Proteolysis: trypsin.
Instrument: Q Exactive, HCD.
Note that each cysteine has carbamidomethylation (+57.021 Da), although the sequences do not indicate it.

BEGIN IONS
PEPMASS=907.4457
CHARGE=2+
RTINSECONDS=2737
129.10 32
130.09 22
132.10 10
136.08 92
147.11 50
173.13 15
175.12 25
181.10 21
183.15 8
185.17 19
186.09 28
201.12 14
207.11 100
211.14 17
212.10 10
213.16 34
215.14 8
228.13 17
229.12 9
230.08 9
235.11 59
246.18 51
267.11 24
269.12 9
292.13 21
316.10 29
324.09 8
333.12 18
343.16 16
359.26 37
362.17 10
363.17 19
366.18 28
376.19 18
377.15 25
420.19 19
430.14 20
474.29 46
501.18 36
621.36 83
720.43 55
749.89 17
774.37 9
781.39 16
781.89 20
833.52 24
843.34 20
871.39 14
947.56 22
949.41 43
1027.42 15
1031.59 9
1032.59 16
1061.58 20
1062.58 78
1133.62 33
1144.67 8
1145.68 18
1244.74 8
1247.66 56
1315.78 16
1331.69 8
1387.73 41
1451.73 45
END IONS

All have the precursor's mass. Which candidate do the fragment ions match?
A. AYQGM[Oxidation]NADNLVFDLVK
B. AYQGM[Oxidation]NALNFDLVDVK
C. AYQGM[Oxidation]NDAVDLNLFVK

Candidate A, AYQGM[Oxidation]NADNLVFDLVK.

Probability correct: 99%
Identified fragments: 129.10 (y1-H2O), 130.09 (y1-NH3), 136.08 (immonium Y), 147.11 (y1), 185.17 (int(LV-CO)), 186.09 (int(QG)), 201.12 (int(DL-CO)), 207.11 (a2), 213.16 (int(LV)), 228.13 (int(NL)), 229.12 (int(DL)), 230.08 (int(DN)), 235.11 (b2), 246.18 (y2), 292.13 (int(YQ)), 333.12 (int(QGM[Oxidation])), 343.16 (int(DNL)), 359.26 (y3), 362.17 (int(VFD)), 363.17 (b3), 376.19 (int(FDL)), 420.19 (b4), 474.29 (y4), 621.36 (y5), 720.43 (y6), 781.39 (y14-H2O 2+), 781.89 (y14-H2O 2+ M+1), 833.52 (y7), 947.56 (y8), 1062.58 (y9), 1133.62 (y10), 1247.66 (y11), 1387.73 (y13-CH4SO), 1451.73 (y13)